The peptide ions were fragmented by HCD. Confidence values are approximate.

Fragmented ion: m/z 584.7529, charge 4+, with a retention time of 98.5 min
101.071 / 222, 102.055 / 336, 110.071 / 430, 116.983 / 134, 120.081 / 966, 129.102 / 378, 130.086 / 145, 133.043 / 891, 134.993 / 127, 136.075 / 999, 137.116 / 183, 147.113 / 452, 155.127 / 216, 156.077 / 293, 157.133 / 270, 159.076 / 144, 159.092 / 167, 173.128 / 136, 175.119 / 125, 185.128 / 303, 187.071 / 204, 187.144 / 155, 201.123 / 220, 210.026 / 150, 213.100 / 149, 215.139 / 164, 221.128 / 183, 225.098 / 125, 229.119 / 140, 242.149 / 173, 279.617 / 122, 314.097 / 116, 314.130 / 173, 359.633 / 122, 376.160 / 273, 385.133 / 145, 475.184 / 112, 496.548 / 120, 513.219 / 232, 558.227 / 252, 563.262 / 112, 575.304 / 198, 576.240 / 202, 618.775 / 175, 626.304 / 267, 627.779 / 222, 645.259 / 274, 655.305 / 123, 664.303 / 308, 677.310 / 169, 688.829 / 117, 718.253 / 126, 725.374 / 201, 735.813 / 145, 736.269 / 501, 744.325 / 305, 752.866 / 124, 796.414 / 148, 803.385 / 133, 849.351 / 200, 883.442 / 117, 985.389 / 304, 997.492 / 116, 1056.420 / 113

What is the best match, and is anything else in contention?
HSSYTC[+57.0215]IC[+57.0215]GSGENSAVLHYGH - 99%

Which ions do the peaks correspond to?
[(102.055, "imm E"), (110.071, "imm H"), (133.043, "imm C(cam)"), (136.075, "imm Y"), (156.077, "y1"), (159.076, "SA internal"), (187.071, "GE internal"), (213.100, "y2"), (225.098, "b2"), (279.617, "b5-H2O^2"), (359.633, "b6-H2O^2"), (376.160, "y3"), (475.184, "b4"), (496.548, "y14^3"), (513.219, "y4"), (558.227, "b5-H2O"), (576.240, "b5"), (626.304, "y5"), (655.305, "y13-H2O^2"), (664.303, "y13^2"), (718.253, "b6-H2O"), (725.374, "y6"), (735.813, "y14-NH3^2"), (736.269, "b6"), (744.325, "y14^2"), (796.414, "y7"), (849.351, "b7"), (883.442, "y8"), (997.492, "y9")]

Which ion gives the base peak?
The ion imm Y gives the peak at m/z 136.075; it corresponds to the immonium ion of tyrosine.

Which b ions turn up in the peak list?
b2, b4, b5, b6 and b7.

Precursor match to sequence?
theoretical_mz=584.7509; error=+3.4 ppm.

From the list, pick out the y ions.
y1, y2, y3, y4, y5, y6, y7, y8, y9, y13 and y14.